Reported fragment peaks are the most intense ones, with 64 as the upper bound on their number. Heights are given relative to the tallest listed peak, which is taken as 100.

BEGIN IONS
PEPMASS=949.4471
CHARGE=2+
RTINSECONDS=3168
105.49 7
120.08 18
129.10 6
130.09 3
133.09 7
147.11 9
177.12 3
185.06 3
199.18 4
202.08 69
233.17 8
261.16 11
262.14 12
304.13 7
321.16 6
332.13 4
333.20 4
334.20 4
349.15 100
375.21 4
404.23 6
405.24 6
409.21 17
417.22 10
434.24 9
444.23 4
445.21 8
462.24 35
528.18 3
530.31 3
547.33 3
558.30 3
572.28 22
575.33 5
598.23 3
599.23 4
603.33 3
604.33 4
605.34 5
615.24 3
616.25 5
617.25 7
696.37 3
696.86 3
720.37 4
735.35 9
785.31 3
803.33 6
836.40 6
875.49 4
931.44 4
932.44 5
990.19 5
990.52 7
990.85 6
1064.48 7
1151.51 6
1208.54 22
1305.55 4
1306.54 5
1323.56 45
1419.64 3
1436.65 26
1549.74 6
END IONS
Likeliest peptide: SNFLIDGSNNTYYFDK
How sure: 0.99
Modified residues: none; Formula: C86H120N20O29; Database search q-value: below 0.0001; Protein's organism: Leuconostoc gelidum; Precursor neutral mass: 1896.880 Da; Residues whose order the peaks leave open: S1-N2
Peak assignments: immonium F (120.08), y1-H2O (129.10), y1-NH3 (130.09), y1 (147.11), b2-NH3 (185.06), b2 (202.08), int FL-CO (233.17), int FL (261.16), y2 (262.14), a3 (321.16), b3-NH3 (332.13), b3 (349.15), int NFL (375.21), y3 (409.21), a4 (434.24), b4-H2O (444.23), b4-NH3 (445.21), b4 (462.24), a5 (547.33), b5-NH3 (558.30), y4 (572.28), b5 (575.33), y5 (735.35), y6 (836.40), y8 (1064.48), y9 (1151.51), y10 (1208.54), y11-H2O (1305.55), y11-NH3 (1306.54), y11 (1323.56), y12-NH3 (1419.64), y12 (1436.65), y13 (1549.74)

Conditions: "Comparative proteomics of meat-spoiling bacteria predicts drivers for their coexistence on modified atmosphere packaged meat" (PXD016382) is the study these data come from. The sample: material: bacterial cells; medium: meat simulation medium; time: exponential growth phase. Enzymatic digestion was performed using trypsin. Instrument: Q Exactive HF-X; fragmentation: HCD.